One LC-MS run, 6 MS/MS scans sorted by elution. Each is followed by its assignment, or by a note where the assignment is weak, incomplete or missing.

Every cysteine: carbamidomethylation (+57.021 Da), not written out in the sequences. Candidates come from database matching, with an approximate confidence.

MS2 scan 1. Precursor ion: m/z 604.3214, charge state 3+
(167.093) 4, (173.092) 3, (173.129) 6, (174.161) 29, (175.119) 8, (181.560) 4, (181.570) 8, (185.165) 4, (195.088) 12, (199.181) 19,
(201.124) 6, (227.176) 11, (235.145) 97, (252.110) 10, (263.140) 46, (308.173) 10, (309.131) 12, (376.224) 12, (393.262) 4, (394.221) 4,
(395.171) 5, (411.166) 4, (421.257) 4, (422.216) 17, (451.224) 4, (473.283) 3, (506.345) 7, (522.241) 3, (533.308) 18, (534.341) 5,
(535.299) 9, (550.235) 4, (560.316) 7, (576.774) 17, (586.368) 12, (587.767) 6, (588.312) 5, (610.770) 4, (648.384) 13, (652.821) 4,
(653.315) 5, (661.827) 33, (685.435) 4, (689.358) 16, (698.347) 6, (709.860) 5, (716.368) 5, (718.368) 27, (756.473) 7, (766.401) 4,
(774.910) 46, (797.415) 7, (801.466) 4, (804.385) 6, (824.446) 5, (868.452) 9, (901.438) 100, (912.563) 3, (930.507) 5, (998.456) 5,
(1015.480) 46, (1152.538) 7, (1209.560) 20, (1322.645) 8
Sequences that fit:
* YVIIIGHNPDENK[Acetyl]TR (prob. 99%)
Elemental formula: C80H127N23O25
Calculated mass: 1809.9373 Da
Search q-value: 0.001
Neutral mass: 1809.942 Da
Order not fixed by the main ion series: N12-T14
Peaks accounted for: 167.093 [internal GH-CO] | 175.119 [y1] | 195.088 [internal GH] | 199.181 [internal II-CO] | 227.176 [internal II] | 235.145 [a2] | 252.110 [internal HN] | 263.140 [b2] | 308.173 [internal IGH] | 309.131 [internal GHN] | 376.224 [b3] | 421.257 [internal IIGH] | 422.216 [internal IGHN] | 451.224 [y7 2+] | 560.316 [y4] | 576.774 [y9 2+] | 652.821 [y11-H2O 2+] | 653.315 [y11-NH3 2+] | 661.827 [y11 2+] | 689.358 [y5] | 709.860 [y12-NH3 2+] | 718.368 [y12 2+] | 766.401 [y13-NH3 2+] | 774.910 [y13 2+] | 804.385 [y6] | 824.446 [y14 2+] | 901.438 [y7] | 998.456 [y8-NH3] | 1015.480 [y8] | 1152.538 [y9] | 1209.560 [y10] | 1322.645 [y11]

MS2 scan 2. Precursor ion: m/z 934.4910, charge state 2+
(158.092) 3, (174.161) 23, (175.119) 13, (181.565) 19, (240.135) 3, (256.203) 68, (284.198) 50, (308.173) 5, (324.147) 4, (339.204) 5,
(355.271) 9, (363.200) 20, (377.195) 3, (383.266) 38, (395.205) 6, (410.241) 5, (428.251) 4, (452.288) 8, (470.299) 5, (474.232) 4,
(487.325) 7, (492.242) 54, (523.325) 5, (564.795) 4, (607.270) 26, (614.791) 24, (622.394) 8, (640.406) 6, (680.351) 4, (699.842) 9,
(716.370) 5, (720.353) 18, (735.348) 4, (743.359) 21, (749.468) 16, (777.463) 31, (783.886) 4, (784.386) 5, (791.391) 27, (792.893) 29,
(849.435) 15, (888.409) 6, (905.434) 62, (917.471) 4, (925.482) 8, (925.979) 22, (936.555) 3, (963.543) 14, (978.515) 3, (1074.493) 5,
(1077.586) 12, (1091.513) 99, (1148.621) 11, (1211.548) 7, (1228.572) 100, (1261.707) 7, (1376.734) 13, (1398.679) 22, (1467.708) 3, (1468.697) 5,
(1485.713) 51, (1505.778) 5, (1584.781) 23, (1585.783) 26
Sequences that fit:
* K[Acetyl]LVSK[Acetyl]HWNAIDESTR (prob. 90%)
Elemental formula: C82H130N24O26
Calculated mass: 1866.9588 Da
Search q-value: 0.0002
Neutral mass: 1866.967 Da
Order not fixed by the main ion series: S13-T14
Peaks accounted for: 158.092 [y1-NH3] | 175.119 [y1] | 256.203 [a2] | 284.198 [b2] | 308.173 [internal K[Acetyl]H] | 324.147 [internal HW] | 355.271 [a3] | 363.200 [y3] | 377.195 [internal SK[Acetyl]H-H2O] | 383.266 [b3] | 395.205 [internal SK[Acetyl]H] | 452.288 [b4-H2O] | 470.299 [b4] | 474.232 [y4-H2O] | 492.242 [y4] | 607.270 [y5] | 614.791 [y10 2+] | 622.394 [b5-H2O] | 640.406 [b5] | 680.351 [b11-NH3 2+] | 699.842 [y11 2+] | 720.353 [y6] | 743.359 [y12 2+] | 749.468 [a6] | 777.463 [b6] | 783.886 [y13-H2O 2+] | 784.386 [y13-NH3 2+] | 791.391 [y7] | 792.893 [y13 2+] | 849.435 [y14 2+] | 888.409 [y8-NH3] | 905.434 [y8] | 925.482 [prec-H2O 2+] | 925.979 [prec-NH3 2+] | 963.543 [b7] | 1074.493 [y9-NH3] | 1077.586 [b8] | 1091.513 [y9] | 1148.621 [b9] | 1211.548 [y10-NH3] | 1228.572 [y10] | 1261.707 [b10] | 1376.734 [b11] | 1398.679 [y11] | 1467.708 [y12-H2O] | 1468.697 [y12-NH3] | 1485.713 [y12] | 1505.778 [b12] | 1584.781 [y13] | 1585.783 [y13 isotope]

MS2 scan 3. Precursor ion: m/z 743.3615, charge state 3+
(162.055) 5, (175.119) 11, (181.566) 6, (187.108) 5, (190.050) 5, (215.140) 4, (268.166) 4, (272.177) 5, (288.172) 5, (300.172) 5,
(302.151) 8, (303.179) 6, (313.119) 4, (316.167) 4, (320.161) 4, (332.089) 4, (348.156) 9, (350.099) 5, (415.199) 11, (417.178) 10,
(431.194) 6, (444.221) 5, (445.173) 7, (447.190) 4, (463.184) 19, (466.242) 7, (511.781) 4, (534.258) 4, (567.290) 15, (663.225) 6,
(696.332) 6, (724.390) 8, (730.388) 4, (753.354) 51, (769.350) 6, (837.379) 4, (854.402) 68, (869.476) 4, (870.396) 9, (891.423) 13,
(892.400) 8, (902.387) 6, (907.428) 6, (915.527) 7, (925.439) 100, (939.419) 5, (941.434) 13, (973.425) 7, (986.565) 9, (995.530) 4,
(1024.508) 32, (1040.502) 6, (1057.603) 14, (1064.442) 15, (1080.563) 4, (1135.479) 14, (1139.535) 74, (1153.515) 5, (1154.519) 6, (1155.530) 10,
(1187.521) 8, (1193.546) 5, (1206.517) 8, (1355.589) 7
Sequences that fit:
* LEDPK[Acetyl]VQK[Acetyl]AAGDTNNSWDR (prob. 30%)
Neutral mass: 2227.063 Da
Peaks accounted for: 175.119 [y1] | 215.140 [a2] | 511.781 [b8 2+] | 724.390 [b6] | 892.400 [y7] | 1064.442 [y9] | 1135.479 [y10] | 1206.517 [y11]

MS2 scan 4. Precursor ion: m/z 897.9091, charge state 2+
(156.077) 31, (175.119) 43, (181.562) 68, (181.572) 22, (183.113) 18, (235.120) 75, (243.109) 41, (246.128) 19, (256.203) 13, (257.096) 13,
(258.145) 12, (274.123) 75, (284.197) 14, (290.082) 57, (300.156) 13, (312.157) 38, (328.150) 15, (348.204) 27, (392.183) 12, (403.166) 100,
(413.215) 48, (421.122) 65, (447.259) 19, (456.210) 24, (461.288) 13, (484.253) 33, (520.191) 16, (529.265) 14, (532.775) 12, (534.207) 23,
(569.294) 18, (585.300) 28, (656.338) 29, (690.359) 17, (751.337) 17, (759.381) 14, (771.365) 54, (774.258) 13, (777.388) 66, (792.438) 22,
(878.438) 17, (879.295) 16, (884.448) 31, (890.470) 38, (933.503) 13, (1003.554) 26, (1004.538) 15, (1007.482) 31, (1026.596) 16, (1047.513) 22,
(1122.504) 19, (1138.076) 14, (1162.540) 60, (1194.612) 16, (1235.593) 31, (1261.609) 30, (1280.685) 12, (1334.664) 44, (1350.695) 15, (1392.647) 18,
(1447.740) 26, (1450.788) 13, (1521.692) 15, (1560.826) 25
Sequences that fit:
* ICEMVDYIDATAK[Acetyl]SH (prob. 99%)
Elemental formula: C76H119N19O27S2
Calculated mass: 1793.7964 Da
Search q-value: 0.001
Neutral mass: 1793.804 Da
Order not fixed by the main ion series: I1-C2
Peaks accounted for: 156.077 [y1] | 243.109 [y2] | 246.128 [a2] | 274.123 [b2] | 300.156 [internal IDA] | 392.183 [internal DYI] | 403.166 [b3] | 413.215 [y3] | 421.122 [internal CEM] | 484.253 [y4] | 520.191 [internal CEMV] | 534.207 [b4] | 585.300 [y5] | 656.338 [y6] | 771.365 [y7] | 884.448 [y8] | 1047.513 [y9] | 1162.540 [y10] | 1261.609 [y11] | 1392.647 [y12] | 1521.692 [y13]

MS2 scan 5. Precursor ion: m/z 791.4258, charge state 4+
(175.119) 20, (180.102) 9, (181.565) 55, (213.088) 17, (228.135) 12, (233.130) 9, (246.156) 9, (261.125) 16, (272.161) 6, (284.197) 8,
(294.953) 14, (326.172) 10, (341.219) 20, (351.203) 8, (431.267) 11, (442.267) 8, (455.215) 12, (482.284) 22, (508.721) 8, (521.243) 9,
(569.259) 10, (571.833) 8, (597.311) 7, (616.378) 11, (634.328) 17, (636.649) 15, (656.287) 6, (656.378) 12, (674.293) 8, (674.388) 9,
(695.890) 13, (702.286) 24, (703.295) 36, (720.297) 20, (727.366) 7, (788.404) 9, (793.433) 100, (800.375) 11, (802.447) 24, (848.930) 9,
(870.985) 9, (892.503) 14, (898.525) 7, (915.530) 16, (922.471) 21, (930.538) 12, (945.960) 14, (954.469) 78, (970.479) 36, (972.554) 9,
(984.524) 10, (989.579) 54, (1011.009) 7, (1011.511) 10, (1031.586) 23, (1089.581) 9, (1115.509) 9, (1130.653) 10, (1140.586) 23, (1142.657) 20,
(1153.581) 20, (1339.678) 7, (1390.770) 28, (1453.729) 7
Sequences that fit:
* FLK[Acetyl]GSVQLGK[Acetyl]IPDIENSVNM[Oxidation]VPVDHVAR (prob. 30%)
Neutral mass: 3161.674 Da
Peaks accounted for: 175.119 [y1] | 213.088 [internal PD] | 228.135 [internal K[Acetyl]G] | 233.130 [y4-NH3 2+] | 246.156 [y2] | 284.197 [internal LK[Acetyl]] | 326.172 [internal IPD] | 341.219 [internal LK[Acetyl]G] | 431.267 [b3] | 455.215 [internal PDIE] | 482.284 [y4] | 569.259 [internal PDIEN] | 571.833 [b10 2+] | 597.311 [y5] | 636.649 [y17 3+] | 656.287 [internal PDIENS] | 656.378 [b6-H2O] | 674.388 [b6] | 727.366 [y13 2+] | 793.433 [y7] | 802.447 [b7] | 892.503 [y8] | 915.530 [b8] | 922.471 [y17-CH4SO 2+] | 945.960 [y17-NH3 2+] | 954.469 [y17 2+] | 972.554 [b9] | 1011.009 [y18 2+] | 1011.511 [y18 2+ isotope] | 1089.581 [y10-CH4SO] | 1142.657 [b10] | 1153.581 [y10] | 1339.678 [y12] | 1453.729 [y13]

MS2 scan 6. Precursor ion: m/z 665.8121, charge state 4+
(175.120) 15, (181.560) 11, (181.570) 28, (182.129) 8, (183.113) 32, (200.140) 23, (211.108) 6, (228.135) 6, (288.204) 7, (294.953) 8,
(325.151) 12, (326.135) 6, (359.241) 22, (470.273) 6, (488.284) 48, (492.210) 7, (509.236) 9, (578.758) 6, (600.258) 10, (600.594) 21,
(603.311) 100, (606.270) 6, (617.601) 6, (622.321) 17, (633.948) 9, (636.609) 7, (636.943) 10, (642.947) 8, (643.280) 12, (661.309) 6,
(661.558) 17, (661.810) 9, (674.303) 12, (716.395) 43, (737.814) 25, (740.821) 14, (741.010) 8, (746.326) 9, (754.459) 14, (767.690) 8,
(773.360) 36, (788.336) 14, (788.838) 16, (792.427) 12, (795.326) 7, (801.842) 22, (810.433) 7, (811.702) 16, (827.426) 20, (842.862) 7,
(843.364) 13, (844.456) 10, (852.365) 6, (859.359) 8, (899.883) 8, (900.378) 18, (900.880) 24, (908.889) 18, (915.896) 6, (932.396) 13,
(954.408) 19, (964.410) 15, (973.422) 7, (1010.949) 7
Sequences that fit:
* QVDPSLLGFQGSTEFGDQLDEALR with a calcium ion in place of two protons (+37.947 Da); the site is not settled (prob. 90%)
Neutral mass: 2659.219 Da
Peaks accounted for: 175.120 [y1] | 200.140 [a2] | 211.108 [b2-NH3] | 228.135 [b2] | 288.204 [y2] | 325.151 [b3-H2O] | 326.135 [b3-NH3] | 359.241 [y3] | 470.273 [y4-H2O] | 488.284 [y4] | 509.236 [b5-H2O] | 603.311 [y5] | 622.321 [b6-H2O] | 661.309 [prec-H2O 4+] | 661.558 [prec-NH3 4+] | 661.810 [prec-NH3 4+ isotope] | 716.395 [y6] | 788.336 [y14 2+] | 788.838 [y14 2+ isotope] | 792.427 [b8-H2O] | 810.433 [b8] | 827.426 [y7-NH3] | 843.364 [y15-H2O 2+] | 844.456 [y7] | 852.365 [y15 2+] | 954.408 [y17 2+] | 1010.949 [y18 2+]

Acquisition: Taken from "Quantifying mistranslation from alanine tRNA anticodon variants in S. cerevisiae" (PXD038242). Material from Saccharomyces cerevisiae was analysed. The study measures how much alanine is wrongly incorporated into yeast proteins when cells express one of 57 alanine tRNAs with altered anticodons. Each strain carries a single-copy plasmid with one tRNA variant under doxycycline induction, and the proteome is analysed by LC-MS/MS to detect substitutions of the codon-specified amino acid by alanine. Sample conditions: material: cells; medium: medium lacking leucine and uracil. Proteolysis: trypsin. MS2 spectra: HCD, acquired on Orbitrap Eclipse.